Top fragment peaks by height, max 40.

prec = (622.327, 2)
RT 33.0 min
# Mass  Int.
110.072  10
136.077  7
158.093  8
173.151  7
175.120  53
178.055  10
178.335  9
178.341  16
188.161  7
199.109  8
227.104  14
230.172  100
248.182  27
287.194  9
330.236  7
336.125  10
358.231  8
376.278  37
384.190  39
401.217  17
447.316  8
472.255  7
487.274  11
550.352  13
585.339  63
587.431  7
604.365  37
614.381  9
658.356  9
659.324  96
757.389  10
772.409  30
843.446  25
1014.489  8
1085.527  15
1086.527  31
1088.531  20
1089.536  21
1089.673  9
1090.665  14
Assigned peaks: y1 +R = 175.120, y3 +PE = 401.217, y4 +A = 472.255, y5 +L = 585.339, y7 +GD = 757.389, b1 +(tmt)-G = 287.194, b2 +A = 358.231, b3 +E = 487.274, b5 +GD = 659.324, b6 +L = 772.409, b7 +A = 843.446, y1-NH3 = 158.093, y3-NH3 = 384.190, a2 = 330.236, internal PE-CO = 199.109, internal PE = 227.104, tag ion = 230.172
Top candidate: (tmt)-GAEGDLAPER
Confidence in the match: confident
Other candidates: none
Modifications: a TMT 6/10/11-plex tag on the N-terminus; Chemical formula: C49[13C]4H87N14[15N]O19; Calculated mass: 1242.6407 Da; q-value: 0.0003; Source protein: Papilin (PAPLN, O95428)

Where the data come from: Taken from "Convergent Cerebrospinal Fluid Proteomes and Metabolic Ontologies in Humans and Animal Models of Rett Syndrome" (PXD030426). Organisms in this study: Homo sapiens and Rattus norvegicus. Protease used: trypsin. Fragmentation was carried out by HCD, with Orbitrap Fusion Lumos as the instrument.